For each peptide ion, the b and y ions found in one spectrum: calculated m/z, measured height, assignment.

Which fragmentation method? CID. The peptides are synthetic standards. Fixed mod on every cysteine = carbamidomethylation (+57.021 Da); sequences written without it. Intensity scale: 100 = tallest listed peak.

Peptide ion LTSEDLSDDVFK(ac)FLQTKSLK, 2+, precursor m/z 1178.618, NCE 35
347.229 6 y3
431.214 6 b4
475.324 9 y4
546.241 15 b5
576.372 32 y5
641.382 15 y10 2+
659.325 19 b6
690.916 4 y11 2+
696.830 4 b12 2+
704.430 32 y6
746.357 7 b7
748.430 6 y12 2+
770.364 5 b13 2+
805.943 6 y13 2+
817.514 66 y7
826.906 4 b14 2+
849.459 16 y14 2+
861.384 20 b8
890.936 10 b15 2+
906.001 81 y15 2+
941.459 12 b16 2+
963.515 33 y16 2+
964.583 100 y8
976.411 30 b9
1005.507 2 b17 2+
1028.036 28 y17 2+
1049.023 9 b18 2+
1071.552 85 y18 2+
1075.479 14 b10
1105.565 14 b19 2+
1122.076 27 y19 2+
1134.688 99 y9
1222.547 9 b11
1281.757 92 y10
1380.825 56 y11
1392.653 12 b12
1495.852 91 y12
1539.721 6 b13
1610.879 22 y13
1652.805 9 b14
1697.911 55 y14
1780.864 9 b15
1810.995 15 y15
1881.912 6 b16
1926.022 2 y16

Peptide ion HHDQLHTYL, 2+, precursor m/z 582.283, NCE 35
275.125 29 b2
295.165 14 y2
384.680 29 b6 2+
396.213 29 y3
435.204 86 b7 2+
513.754 71 y8 2+
516.736 100 b8 2+
533.272 29 y4
631.295 29 b5
768.354 57 b6
869.401 14 b7
889.441 29 y7

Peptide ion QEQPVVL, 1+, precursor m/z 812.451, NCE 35
258.108 2 b2
386.167 15 b3
427.292 29 y4
555.350 11 y5
582.288 16 b5
681.357 100 b6

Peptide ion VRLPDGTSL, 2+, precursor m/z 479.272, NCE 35
219.134 28 y2
233.660 12 b4 2+
256.177 11 b2
320.182 3 y3
369.261 13 b3
370.208 9 b7 2+
377.203 5 y4
413.725 100 b8 2+
429.738 5 y8 2+
466.314 4 b4
581.341 10 b5
589.283 11 y6
638.362 6 b6
702.367 17 y7
739.410 44 b7
826.442 44 b8

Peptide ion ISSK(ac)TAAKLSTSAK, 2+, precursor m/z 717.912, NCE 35
218.150 2 y2
288.155 2 b3
305.182 10 y3
367.724 3 y7 2+
403.243 1 y8 2+
406.230 9 y4
415.243 2 b8 2+
438.761 1 y9 2+
458.261 5 b4
471.785 4 b9 2+
489.285 6 y10 2+
493.262 21 y5
515.301 3 b10 2+
559.309 3 b5
565.824 1 b11 2+
574.338 22 y11 2+
606.346 28 y6
609.340 28 b12 2+
617.854 100 y12 2+
630.346 3 b6
644.859 6 b13 2+
661.370 74 y13 2+
701.383 13 b7
734.441 31 y7
805.478 36 y8
829.478 6 b8
876.515 46 y9
942.562 18 b9
977.563 59 y10
1029.594 10 b10
1130.642 4 b11
1147.668 4 y11
1217.674 6 b12
1234.700 9 y12
1288.711 16 b13
1321.732 1 y13

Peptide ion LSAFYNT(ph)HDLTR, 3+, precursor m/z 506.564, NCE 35
175.119 2 y1
201.123 12 b2
272.160 1 b3
276.167 1 y2
389.251 5 y3
411.679 3 y6 2+
419.229 4 b4
468.700 9 y7 2+
550.232 23 y8 2+
565.221 2 b9 2+
582.292 1 b5
623.766 23 y9 2+
641.337 1 y5
659.285 100 y10 2+
672.287 1 b11 2+
702.801 71 y11 2+

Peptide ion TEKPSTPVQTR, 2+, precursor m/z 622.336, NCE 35
231.098 1 b2
359.193 3 b3
443.243 2 y8 2+
456.245 1 b4
507.291 39 y9 2+
543.277 2 b5
571.812 1 y10 2+
600.346 15 y5
644.325 3 b6
701.394 3 y6
788.426 4 y7
885.479 100 y8
1013.574 2 y9